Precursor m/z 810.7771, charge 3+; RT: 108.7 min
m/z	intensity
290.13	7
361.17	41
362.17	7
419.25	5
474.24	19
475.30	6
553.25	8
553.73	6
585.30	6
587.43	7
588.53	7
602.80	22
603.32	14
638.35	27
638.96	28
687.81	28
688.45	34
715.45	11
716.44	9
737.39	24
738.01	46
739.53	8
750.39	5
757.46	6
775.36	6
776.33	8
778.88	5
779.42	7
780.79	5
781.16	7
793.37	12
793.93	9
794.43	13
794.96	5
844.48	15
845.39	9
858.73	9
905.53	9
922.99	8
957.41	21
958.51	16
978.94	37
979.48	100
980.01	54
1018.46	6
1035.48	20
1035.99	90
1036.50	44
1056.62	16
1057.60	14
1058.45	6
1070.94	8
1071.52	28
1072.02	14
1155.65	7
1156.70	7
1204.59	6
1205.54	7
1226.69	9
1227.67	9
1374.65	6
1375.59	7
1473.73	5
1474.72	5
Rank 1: (tmtpro)-TVANNEDGVAVVIEQILADR 90%
Elemental formula: C98[13C]7H177N27[15N]2O36 | Precursor mass error: +0.3 ppm | Bond coverage: 10 of 19 | Protein's organism: Streptomyces formicae | Residues the ladder does not order: T1-V9, D19-R20
Labelled peaks: 979.48 = b16(2+) | 1035.99 = b17(2+) | 361.17 = y3 | 687.81 = b11(2+) | 1071.52 = b18(2+) | 638.35 = b10(2+) | 737.39 = b12(2+) | 602.80 = b9(2+) | 957.41 = y8 | 474.24 = y4 | 1056.62 = y9 | 844.48 = y7 | 794.43 = b13(2+) | 715.45 = y6 | 858.73 = b14(2+) | 845.39 = y7 iso1 | 1226.69 = y11 | 905.53 = a6 | 290.13 = y2 | 587.43 = y5 | 1155.65 = y10 | 362.17 = y3 iso1 | 1204.59 = b9 | 1374.65 = b11 | 475.30 = y4 iso1 | 1473.73 = b12 | 1474.72 = b12 iso1

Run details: organism=Streptomyces formicae. Experimental condition: material: whole-cell biomass; medium: SFM agar; time: 5 days growth. Digestion enzyme: trypsin. Setup: Orbitrap Eclipse, CID. Fragment tolerance: 0.5 m/z.